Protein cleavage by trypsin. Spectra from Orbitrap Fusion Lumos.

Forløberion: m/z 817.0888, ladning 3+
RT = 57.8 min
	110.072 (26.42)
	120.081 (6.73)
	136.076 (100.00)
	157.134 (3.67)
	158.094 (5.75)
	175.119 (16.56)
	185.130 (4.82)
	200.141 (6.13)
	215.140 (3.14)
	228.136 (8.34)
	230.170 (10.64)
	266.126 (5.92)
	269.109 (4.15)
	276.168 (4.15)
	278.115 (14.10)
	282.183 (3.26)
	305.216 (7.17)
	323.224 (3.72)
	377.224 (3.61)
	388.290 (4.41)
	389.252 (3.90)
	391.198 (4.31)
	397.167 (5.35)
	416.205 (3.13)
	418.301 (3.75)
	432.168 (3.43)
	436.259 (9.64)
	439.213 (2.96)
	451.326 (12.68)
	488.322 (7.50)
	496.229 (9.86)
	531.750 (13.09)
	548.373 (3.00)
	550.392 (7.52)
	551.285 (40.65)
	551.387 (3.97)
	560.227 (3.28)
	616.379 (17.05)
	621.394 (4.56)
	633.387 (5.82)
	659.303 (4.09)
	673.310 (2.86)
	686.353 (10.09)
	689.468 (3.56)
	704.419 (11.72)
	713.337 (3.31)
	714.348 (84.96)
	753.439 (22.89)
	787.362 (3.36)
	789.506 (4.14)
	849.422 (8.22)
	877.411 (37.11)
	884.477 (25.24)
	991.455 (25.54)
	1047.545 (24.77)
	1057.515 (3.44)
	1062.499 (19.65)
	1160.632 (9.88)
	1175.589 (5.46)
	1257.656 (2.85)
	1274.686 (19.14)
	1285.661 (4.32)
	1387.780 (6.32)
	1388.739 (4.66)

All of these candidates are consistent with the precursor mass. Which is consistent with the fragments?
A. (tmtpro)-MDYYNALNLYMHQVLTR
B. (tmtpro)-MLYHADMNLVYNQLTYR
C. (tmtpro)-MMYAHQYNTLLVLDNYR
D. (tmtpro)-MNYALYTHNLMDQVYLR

Answer: A
Matches (b and y ions) = 18 for A, 2 for B, 2 for C and 2 for D.

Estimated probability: 0.99
Matched peaks: imm Y 136.076 | b3 714.348 | b2 551.285 | b4 877.411 | imm H 110.072 | b5 991.455 | y7 884.477 | y8 1047.545 | y6 753.439 | b6 1062.499 | y10 1274.686 | y5 616.379 | y1 175.119 | int. YN 278.115 | a3 686.353 | y9 1160.632 | b1 436.259 | int. LN 228.136 | a4 849.422 | y4 488.322 | intact tag 305.216 | int. LN-CO 200.141 | int. HQ 266.126 | y1-NH3 158.094 | b7 1175.589 | int. MHQ 397.167 | int. AL 185.130 | int. NLY 391.198 | y2 276.168 | int. MH 269.109 | y3 389.252 | int. AL-CO 157.134 | y6 2+ 377.224 | int. YMHQ 560.227 | int. LT 215.140 | y10-NH3 1257.656